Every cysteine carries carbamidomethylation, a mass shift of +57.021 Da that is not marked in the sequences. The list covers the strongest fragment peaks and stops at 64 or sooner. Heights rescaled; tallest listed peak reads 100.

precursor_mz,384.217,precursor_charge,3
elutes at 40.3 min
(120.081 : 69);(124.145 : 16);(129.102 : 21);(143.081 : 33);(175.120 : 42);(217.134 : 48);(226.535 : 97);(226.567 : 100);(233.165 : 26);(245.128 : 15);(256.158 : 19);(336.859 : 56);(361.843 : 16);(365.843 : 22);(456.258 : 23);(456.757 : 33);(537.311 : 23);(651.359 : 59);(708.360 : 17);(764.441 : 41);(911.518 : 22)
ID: AAPFLNSFKR (confidence 0.99)
Mods: none
Chemical formula: C54H83N15O13
Backbone bonds with an ion: 6 of 9
Observed mass: 1149.629 Da
Labelled peaks:
m/z 120.081: Imm-F
m/z 143.081: b2
m/z 175.120: y1
m/z 217.134: y3-NH3^2
m/z 245.128: internal PF
m/z 336.859: y8^3
m/z 456.258: y7^2
m/z 537.311: y4
m/z 651.359: y5
m/z 764.441: y6
m/z 911.518: y7

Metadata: In terms of species, the sample is from Fomitopsis pinicola. Proteins were digested with trypsin. Spectrometer: Orbitrap Exploris 480.